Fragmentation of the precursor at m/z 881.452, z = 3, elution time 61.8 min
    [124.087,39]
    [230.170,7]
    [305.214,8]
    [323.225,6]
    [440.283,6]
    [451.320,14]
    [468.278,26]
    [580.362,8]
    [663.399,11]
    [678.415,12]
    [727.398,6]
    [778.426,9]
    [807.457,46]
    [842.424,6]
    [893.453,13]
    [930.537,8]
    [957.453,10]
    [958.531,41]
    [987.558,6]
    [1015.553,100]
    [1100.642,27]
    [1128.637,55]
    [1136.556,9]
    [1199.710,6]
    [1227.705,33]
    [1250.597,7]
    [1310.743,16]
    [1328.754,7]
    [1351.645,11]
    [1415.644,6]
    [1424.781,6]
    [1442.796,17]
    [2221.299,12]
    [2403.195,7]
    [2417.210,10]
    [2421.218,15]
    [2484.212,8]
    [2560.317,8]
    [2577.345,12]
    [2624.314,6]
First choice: (tmtpro)-YPIEHGIITNWD(cam)DM(ox)EK(tmtpro)
Posterior probability: 45%
Measured neutral mass: 2641.334 Da
Peak assignments:
tag ion	305.214
a1	440.283
y1	451.320
b1	468.278
y2	580.362
y3-CH4SO	663.399
b3	678.415
y3	727.398
y4-CH4SO	778.426
b4	807.457
y4	842.424
y6-CH4SO	1136.556
a8	1199.710
b8	1227.705
y7-CH4SO	1250.597
b9-H2O	1310.743
b9	1328.754
y8-CH4SO	1351.645
y8	1415.644
b10-H2O	1424.781
b10	1442.796

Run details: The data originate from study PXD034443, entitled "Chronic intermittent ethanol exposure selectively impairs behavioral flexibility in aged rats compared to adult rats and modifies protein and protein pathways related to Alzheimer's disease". Species of origin: Rattus norvegicus. The sample: material: hippocampus; time: aged (70 weeks old at start); tmt mix: ethanol gavage and water gavage rats; fraction: 22. The proteins underwent trypsin digestion. The mass spectrometer was Q Exactive HF.